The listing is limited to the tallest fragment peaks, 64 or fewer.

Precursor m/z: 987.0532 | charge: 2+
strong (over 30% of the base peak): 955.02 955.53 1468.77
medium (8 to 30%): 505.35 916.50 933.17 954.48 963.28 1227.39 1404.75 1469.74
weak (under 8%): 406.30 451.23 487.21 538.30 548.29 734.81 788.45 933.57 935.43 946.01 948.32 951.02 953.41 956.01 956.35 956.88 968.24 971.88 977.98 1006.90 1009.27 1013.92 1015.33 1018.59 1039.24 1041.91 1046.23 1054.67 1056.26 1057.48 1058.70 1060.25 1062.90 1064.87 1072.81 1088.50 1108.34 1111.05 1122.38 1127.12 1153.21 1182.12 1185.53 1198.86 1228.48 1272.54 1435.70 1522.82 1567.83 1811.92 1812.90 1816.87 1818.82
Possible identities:
1) [+304.2071]-TVPWQGTM[+15.9949]TLSK[+304.2071]: 99%
Chemical formula: C76[13C]14H147N17[15N]4O25S | Calculated monoisotopic mass: 1972.0949 Da | Precursor mass error: -1.5 ppm | Explained intensity: 33% | Backbone bonds with an ion: 6 of 11 | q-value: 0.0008 | Peptide ends: one end was not made by the enzyme
Annotation: 451.23 is y1 +K[+304.2071]; 538.30 is y2 +S; 1185.53 is y8; 1468.77 is y10 +PW; 734.81 is y10^2; 1567.83 is y11 +V; 406.30 is b1 +[+304.2071]-T; 505.35 is b2 +V; 788.45 is b4 +PW; 916.50 is b5 +Q; 1435.70 is b10; 1522.82 is b11 +S; 487.21 is b2-H2O; 955.53 is b6-H2O; 977.98 is parent-H2O^2; 1469.74 is y10 13C

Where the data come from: Sample origin: Macaca mulatta. Sample details: run type: fraction series; material: seminal fluid; mixed conditions: pre-THC, moderate THC, heavy THC and post-discontinuation samples plus pooled reference. Proteins were proteolysed with trypsin. Spectra were acquired on Orbitrap Fusion. MS2 resolution: low (0.5 m/z tolerance).